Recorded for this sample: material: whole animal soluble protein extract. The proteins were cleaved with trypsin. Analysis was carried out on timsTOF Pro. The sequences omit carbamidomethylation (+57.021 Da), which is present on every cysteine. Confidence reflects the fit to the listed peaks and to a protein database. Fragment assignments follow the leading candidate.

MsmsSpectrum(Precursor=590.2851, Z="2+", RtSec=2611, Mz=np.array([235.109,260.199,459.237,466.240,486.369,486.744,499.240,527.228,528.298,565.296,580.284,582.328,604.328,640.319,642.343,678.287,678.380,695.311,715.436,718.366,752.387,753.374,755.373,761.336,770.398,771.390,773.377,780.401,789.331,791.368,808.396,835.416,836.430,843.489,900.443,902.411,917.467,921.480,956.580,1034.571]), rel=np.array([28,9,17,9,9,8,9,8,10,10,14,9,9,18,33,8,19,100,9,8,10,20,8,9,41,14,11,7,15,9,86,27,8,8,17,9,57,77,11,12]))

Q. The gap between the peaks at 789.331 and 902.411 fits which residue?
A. Gap 113.080: leucine or isoleucine (L/I), residue mass 113.084.

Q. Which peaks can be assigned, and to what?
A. y4 (528.298); y5 (642.343); y6 (770.398); y7 (917.467); y7++ (459.237); b6 (789.331); b7 (902.411); y6-NH3 (753.374); y7-NH3 (900.443); a2 (235.109); a6 (761.336)

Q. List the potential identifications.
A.
* DFFQNHLMK	99%

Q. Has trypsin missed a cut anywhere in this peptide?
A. None present.

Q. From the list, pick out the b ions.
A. b6 and b7.